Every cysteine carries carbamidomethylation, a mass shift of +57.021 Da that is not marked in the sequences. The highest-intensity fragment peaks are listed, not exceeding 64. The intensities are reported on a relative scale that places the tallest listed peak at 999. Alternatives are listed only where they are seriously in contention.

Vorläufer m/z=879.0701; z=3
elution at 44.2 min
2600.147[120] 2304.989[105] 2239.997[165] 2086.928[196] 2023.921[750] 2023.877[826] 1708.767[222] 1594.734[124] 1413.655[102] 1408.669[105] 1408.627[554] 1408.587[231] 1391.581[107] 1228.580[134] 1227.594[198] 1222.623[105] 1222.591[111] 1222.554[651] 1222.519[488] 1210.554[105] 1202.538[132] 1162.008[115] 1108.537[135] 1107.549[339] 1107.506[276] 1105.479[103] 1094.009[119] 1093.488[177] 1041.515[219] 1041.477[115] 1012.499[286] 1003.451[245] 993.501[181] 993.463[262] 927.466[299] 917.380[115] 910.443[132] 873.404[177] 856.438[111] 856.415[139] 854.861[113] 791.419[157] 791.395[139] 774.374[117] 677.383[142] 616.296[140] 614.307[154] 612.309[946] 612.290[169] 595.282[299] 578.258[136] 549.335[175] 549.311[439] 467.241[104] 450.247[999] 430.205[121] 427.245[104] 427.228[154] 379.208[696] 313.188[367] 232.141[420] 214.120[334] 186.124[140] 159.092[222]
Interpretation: NVVNGQPFANWWDNDSNQVAFGR, probability 99%
Modifications: none | Molecular formula: C117H163N35O36 | Cleavages seen: 17 of 22 | Organism: Mus musculus | Measured neutral mass: 2634.188 Da | Residues the ladder does not order: N1-V2, G5-Q6, P7-F8, D15-S16, G22-R23
Matched peaks: 159.092: imm(W), 186.124: a2, 214.120: b2, 232.141: y2, 313.188: b3, 379.208: y3, 427.228: b4, 450.247: y4, 549.311: y5, 595.282: b6-NH3, 612.309: b6, 677.383: y6, 791.419: y7, 854.861: y14(2+), 856.438: b8, 873.404: precursor-NH3(3+), 910.443: b9-NH3, 927.466: b9, 993.463: y9, 1003.451: y17-H2O(2+), 1041.515: b10, 1107.506: y10, 1162.008: y20(2+), 1202.538: y21-H2O(2+), 1210.554: b11-NH3, 1222.554: y11, 1227.594: b11, 1391.581: y12-NH3, 1408.627: y12, 1413.655: b12, 1594.734: y13, 1708.767: y14, 2023.921: y17, 2086.928: b18, 2239.997: b20-NH3, 2304.989: y20-H2O

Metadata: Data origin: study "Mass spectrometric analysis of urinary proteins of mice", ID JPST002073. The sample was prepared from Mus musculus. Proteins were digested with trypsin. Instrument: TripleTOF 5600.